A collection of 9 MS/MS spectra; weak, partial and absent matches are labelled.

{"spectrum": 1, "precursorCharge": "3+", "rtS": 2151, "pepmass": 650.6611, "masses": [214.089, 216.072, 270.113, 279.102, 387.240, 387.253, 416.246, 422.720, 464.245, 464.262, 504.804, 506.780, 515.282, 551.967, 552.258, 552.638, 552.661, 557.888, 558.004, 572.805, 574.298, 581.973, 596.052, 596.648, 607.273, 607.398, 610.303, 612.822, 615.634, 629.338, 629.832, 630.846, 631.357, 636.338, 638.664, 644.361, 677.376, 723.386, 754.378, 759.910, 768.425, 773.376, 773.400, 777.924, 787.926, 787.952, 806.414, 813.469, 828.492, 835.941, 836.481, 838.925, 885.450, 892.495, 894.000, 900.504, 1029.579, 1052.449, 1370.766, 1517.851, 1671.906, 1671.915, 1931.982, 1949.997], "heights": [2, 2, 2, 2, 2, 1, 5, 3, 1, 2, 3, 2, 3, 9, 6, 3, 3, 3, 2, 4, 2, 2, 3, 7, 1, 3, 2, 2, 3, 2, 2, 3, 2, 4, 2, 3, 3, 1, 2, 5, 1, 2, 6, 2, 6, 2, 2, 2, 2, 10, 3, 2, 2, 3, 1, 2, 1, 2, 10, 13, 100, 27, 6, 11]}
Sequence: YDPGFLIDK[+57.0215]AHTATTSR (prob. 75%)
Precursor neutral mass: 1948.961 Da
Fragment matches: 1671.906: y15 | 1517.851: y13 | 1949.997: precursor | 1370.766: y12 | 773.400: y7 | 787.926: y14 2+ | 636.338: y6 | 572.805: y10 2+ | 677.376: y12-NH3 2+ | 422.720: y8 2+ | 515.282: y9 2+ | 885.450: y16-NH3 2+ | 279.102: b2 | 629.338: y11 2+ | 806.414: b7 | 270.113: DPG internal | 464.245: y4

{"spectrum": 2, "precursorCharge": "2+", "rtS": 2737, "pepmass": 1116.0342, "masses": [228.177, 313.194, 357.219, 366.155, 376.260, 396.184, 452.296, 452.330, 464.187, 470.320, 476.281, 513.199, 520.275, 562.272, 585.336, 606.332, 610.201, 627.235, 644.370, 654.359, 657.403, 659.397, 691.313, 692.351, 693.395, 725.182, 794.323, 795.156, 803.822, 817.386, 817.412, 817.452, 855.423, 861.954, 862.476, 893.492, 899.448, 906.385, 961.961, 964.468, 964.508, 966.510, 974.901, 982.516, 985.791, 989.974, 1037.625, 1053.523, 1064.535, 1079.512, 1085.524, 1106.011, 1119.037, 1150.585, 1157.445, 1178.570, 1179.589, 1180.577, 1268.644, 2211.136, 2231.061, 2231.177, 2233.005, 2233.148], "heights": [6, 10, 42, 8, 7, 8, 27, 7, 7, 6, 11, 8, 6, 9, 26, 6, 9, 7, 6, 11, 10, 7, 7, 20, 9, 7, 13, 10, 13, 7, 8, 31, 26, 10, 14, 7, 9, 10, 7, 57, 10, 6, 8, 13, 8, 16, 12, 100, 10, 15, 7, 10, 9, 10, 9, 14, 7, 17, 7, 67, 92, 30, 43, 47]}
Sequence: [+57.0215]-VVTIDSYEDVPTYSEESLK (prob. 40%)
Precursor neutral mass: 2230.054 Da
Fragment matches: 1053.523: y9 | 964.468: b8 | 357.219: b3 | 452.296: b4-H2O | 855.423: y7 | 585.336: b5 | 692.351: y6 | 1079.512: b9 | 1178.570: b10 | 476.281: y4 | 654.359: b6-H2O | 817.412: b7-H2O | 228.177: a2

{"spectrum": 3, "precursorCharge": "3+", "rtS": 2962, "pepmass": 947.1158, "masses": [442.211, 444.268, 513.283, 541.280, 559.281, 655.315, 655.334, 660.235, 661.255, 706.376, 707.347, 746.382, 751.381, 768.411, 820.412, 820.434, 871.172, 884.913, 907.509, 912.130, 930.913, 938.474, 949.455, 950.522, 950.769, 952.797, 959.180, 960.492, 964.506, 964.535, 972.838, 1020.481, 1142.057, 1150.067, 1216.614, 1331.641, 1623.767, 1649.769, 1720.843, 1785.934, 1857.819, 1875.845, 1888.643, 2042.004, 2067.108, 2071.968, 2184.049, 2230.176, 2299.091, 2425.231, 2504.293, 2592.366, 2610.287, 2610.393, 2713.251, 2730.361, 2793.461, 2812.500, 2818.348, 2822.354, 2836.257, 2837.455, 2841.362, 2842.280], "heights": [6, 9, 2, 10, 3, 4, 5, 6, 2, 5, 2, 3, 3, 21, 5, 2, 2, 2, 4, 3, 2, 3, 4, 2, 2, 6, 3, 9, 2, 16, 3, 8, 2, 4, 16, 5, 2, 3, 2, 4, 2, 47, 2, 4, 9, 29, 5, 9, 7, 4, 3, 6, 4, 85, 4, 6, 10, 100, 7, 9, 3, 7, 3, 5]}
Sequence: [+57.0215]-GAQQVNLPVPEGC[+57.0215]TDPVAENFDPTAR (prob. 35%)
Precursor neutral mass: 2838.326 Da
Fragment matches: 1875.845: y17 | 2071.968: y19 | 768.411: b7 | 1216.614: y11 | 964.535: b9 | 541.280: b5 | 1020.481: y9 | 2299.091: y21 | 660.235: PEGC[+57.0215]TD internal | 442.211: b4 | 820.412: y7 | 1331.641: y12 | 949.455: y8 | 751.381: b7-NH3 | 513.283: a5 | 1857.819: y17-H2O | 1623.767: b15

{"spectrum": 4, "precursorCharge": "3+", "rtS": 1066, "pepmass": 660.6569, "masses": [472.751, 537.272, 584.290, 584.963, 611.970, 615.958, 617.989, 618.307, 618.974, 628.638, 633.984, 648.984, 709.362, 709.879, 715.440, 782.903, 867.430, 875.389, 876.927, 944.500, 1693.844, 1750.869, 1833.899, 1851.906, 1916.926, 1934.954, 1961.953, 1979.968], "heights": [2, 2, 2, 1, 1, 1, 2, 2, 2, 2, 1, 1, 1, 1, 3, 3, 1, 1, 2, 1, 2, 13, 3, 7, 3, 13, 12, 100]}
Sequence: [+57.0215]-ATGEFTKDENDANKLNR (prob. 35%)
Precursor neutral mass: 1978.949 Da
Fragment matches: 1979.968: precursor | 1750.869: y15 | 1851.906: y16 | 782.903: y13 2+ | 1833.899: y16-H2O | 715.440: y6 | 1693.844: y14 | 584.290: y15 3+ | 472.751: y8 2+ | 537.272: y9 2+ | 944.500: y8 | 709.362: y12 2+ | 867.430: y15-NH3 2+

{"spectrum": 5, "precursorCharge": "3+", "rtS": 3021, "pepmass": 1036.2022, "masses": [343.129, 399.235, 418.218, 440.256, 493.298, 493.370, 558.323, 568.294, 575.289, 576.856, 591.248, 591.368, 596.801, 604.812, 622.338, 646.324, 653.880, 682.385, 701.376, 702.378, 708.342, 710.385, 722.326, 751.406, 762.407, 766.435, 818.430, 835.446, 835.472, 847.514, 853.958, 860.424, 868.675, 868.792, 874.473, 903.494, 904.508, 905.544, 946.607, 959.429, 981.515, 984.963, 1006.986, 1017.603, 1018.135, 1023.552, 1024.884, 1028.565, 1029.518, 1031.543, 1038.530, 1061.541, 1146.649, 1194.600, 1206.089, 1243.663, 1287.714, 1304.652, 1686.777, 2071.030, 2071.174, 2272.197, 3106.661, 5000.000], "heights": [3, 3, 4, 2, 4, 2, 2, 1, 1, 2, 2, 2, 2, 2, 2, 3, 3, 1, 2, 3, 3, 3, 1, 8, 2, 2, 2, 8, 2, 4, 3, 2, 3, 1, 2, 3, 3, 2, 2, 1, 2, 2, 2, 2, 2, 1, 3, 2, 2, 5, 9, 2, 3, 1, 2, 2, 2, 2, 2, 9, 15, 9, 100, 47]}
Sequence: GH[+57.0215]KIENVPEMPLVVSDSAEAVEKTSAAIK (prob. 15%) / GHK[+57.0215]IENVPEMPLVVSDSAEAVEKTSAAIK (prob. 15%) / [+57.0215]-GHKIENVPEMPLVVSDSAEAVEKTSAAIK (prob. 5%)
Precursor neutral mass: 3105.585 Da
Fragment matches (first sequence): 2272.197: y22 | 835.446: b7 | 751.406: b13 2+ | 418.218: b7 2+ | 493.298: b4 | 1146.649: y11 | 710.385: y14 2+ | 701.376: y14-H2O 2+ | 818.430: b7-NH3 | 622.338: b5 | 1017.603: y10 | 1061.541: b9 | 596.801: b10 2+ | 1287.714: y13-NH3 | 1023.552: y20 2+

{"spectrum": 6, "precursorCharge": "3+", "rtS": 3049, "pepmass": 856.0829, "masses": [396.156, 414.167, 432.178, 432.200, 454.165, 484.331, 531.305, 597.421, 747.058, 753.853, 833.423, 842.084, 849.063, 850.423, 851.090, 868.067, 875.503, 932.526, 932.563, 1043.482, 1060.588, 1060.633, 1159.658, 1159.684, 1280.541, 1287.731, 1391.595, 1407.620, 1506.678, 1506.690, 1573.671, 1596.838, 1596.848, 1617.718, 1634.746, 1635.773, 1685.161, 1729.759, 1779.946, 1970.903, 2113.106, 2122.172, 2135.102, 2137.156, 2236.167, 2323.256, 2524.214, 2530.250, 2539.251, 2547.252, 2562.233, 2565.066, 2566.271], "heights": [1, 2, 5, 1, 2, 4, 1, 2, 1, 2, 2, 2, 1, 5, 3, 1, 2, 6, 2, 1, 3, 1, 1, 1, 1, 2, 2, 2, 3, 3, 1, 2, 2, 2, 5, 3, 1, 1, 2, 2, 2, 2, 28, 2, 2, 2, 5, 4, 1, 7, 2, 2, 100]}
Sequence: AGDSTPEELANATQVQGDYLPIVR with a sodium ion in place of a proton (+21.982 Da); the site is not settled (prob. 40%)
Precursor neutral mass: 2565.227 Da
Fragment matches: 2566.271: precursor | 2135.102: y19 | 932.526: y8 | 1634.746: b16 | 850.423: precursor-NH3 3+ | 432.178: b5 | 484.331: y4 | 1506.678: b15 | 1060.588: y9 | 414.167: b5-H2O | 597.421: y5 | 1617.718: b16-NH3 | 1287.731: y11 | 1407.620: b14 | 875.503: y7 | 2236.167: y20 | 1159.658: y10

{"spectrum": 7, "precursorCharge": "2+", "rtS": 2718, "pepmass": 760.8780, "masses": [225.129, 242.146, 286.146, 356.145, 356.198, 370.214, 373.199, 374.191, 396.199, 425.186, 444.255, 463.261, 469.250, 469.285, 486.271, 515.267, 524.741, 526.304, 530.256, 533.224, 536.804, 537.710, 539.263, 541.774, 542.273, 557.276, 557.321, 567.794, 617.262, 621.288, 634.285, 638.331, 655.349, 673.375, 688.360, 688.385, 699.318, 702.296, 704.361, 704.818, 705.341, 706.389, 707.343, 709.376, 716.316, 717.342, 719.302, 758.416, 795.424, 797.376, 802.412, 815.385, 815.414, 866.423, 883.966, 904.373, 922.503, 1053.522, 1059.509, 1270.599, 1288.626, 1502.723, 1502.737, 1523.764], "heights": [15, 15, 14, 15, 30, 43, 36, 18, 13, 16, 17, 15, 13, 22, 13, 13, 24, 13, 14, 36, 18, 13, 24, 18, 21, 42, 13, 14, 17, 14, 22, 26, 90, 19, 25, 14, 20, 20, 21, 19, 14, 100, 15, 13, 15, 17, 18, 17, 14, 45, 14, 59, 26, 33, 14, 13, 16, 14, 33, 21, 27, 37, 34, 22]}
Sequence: IQQVGEC[+57.0215]PFQTTI (prob. 99%)
Mass error: +4.8 ppm
Cleavages seen: 7 of 12
Precursor neutral mass: 1519.741 Da
Specificity: one end was not made by the enzyme
Order not fixed by the main ion series: I1-Q3, P8-F9, Q10-T11, T12-I13
Fragment matches: 706.389: y6 | 655.349: b6 | 815.385: b7 | 797.376: b7-H2O | 370.214: b3 | 533.224: C[+57.0215]PFQ internal | 1059.509: b9 | 866.423: y7 | 356.198: QQV internal | 1288.626: b11 | 638.331: b6-NH3 | 469.285: b4 | 1270.599: b11-H2O | 444.255: y4-H2O | 225.129: b2-NH3 | 688.385: y6-H2O | 286.146: VGE internal | 526.304: b5

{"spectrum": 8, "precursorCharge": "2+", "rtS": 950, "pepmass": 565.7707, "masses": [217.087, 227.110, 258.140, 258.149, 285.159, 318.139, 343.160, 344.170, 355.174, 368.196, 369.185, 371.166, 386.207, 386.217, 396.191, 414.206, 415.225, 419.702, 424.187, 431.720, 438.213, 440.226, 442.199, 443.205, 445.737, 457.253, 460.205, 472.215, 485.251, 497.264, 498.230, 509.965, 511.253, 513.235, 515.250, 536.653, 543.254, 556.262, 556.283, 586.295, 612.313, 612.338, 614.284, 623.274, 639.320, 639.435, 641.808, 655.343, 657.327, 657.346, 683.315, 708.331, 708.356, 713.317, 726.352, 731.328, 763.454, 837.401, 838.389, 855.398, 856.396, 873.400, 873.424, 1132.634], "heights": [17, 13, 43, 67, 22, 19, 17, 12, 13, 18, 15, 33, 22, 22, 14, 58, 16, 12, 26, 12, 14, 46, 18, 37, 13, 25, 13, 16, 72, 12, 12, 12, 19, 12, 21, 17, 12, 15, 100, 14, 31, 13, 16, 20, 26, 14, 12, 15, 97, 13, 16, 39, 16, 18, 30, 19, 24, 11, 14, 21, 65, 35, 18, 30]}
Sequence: AAAAEAATSEPAA (prob. 85%)
Mass error: +1.5 ppm
Cleavages seen: 6 of 12
Precursor neutral mass: 1129.527 Da
Specificity: one end was not made by the enzyme
Order not fixed by the main ion series: S9-E10, P11-A13
Fragment matches: 556.283: b7 | 657.327: b8 | 485.251: b6 | 258.149: y3 | 414.206: b5 | 873.400: b10 | 726.352: b9-H2O | 639.320: b8-H2O | 386.207: a5 | 285.159: b4 | 855.398: b10-H2O | 369.185: y4-H2O | 396.191: b5-H2O

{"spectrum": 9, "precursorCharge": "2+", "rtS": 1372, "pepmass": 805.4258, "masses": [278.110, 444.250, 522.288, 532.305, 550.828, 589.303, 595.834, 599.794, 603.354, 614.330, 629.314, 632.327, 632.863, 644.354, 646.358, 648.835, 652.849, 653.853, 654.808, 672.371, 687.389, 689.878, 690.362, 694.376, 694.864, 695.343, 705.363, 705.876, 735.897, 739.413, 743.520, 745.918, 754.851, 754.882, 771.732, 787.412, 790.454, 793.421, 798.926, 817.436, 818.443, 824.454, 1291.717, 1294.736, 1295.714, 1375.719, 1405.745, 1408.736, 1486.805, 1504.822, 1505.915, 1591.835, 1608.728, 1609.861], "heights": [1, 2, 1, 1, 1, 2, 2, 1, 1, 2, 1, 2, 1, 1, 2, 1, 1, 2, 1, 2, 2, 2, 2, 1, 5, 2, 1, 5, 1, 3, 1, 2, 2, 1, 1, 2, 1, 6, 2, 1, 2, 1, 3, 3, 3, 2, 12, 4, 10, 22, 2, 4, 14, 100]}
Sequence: TVDKSTGKPTLYNVS (prob. 99%)
Mass error: +0.7 ppm
Cleavages seen: 8 of 14
Precursor neutral mass: 1608.837 Da
Specificity: one end was not made by the enzyme
Order not fixed by the main ion series: T1-V2, S5-T6, G7-K8, P9-Y12
Fragment matches: 1609.861: precursor | 1504.822: b14 | 1405.745: b13 | 1486.805: b14-H2O | 793.421: y7 | 694.864: b13-NH3 2+ | 1291.717: b12 | 1294.736: y12 | 614.330: b6-H2O | 632.327: b6 | 589.303: PTLYN internal | 745.918: y14-H2O 2+ | 444.250: b4 | 646.358: b12 2+ | 694.376: b13-H2O 2+ | 705.363: y13 2+ | 817.436: b8

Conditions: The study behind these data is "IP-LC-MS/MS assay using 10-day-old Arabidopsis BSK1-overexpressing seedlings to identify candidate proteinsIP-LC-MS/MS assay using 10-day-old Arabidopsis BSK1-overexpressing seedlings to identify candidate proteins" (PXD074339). Taxon: Arabidopsis thaliana. The study seeks proteins that interact with the kinase BSK1 in Arabidopsis. Sample conditions: material: seedlings; time: 10 days; extract: anti-GFP immunoprecipitation. Proteins were subjected to digestion with trypsin. MS2 spectra: CID, acquired on timsTOF Pro.